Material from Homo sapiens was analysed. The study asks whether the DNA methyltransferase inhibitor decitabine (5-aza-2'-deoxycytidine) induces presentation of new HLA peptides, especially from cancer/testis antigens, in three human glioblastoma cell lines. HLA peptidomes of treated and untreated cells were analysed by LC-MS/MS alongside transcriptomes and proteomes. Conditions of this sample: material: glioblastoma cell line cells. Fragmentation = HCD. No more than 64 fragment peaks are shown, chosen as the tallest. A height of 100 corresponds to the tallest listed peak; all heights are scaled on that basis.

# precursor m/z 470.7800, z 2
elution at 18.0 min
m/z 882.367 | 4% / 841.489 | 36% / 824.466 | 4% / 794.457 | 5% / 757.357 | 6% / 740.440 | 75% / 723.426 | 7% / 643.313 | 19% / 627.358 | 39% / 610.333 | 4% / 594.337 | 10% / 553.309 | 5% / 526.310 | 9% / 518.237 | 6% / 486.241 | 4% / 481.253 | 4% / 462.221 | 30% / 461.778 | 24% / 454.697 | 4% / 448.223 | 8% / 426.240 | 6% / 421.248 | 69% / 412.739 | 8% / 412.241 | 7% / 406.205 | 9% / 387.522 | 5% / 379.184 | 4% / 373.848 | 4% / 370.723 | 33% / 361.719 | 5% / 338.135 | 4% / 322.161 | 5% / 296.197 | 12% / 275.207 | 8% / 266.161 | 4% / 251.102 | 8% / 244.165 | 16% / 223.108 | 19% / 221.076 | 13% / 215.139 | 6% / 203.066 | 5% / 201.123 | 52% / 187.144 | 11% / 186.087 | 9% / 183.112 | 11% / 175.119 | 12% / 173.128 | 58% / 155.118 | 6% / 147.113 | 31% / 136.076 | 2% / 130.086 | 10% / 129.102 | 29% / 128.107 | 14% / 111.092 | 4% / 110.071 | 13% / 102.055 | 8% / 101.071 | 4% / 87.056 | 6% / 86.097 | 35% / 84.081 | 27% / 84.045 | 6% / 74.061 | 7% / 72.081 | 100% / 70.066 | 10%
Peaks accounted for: 72.08: immonium V, 74.06: immonium T, 84.08: immonium K-NH3, 86.10: immonium L/I, 87.06: immonium N, 110.07: immonium H, 129.10: y1-H2O, 130.09: y1-NH3, 147.11: y1, 173.13: a2, 183.11: b2-H2O, 187.14: internal TL-CO, 201.12: b2, 215.14: internal TL, 266.16: internal HK, 275.21: y2, 296.20: b3-H2O, 361.72: y6-H2O^2, 370.72: y6^2, 412.24: y7-H2O^2, 421.25: y7^2, 461.78: parent-H2O^2, 481.25: internal TNHK, 526.31: y4, 610.33: y5-NH3, 627.36: y5, 740.44: y6, 794.46: b7, 824.47: y7-NH3, 841.49: y7
First choice: VTLTNHKK
Certainty: 0.90
Could also be: none
PTMs: none
Mass error: -5.0 ppm
Explained intensity: 72%
Bonds covered: 6 of 7
Protein match: Pleiotropic regulator 1 (PLRG1, O43660)
Protein's organism: Homo sapiens
Order not shown by the fragments: N5-H6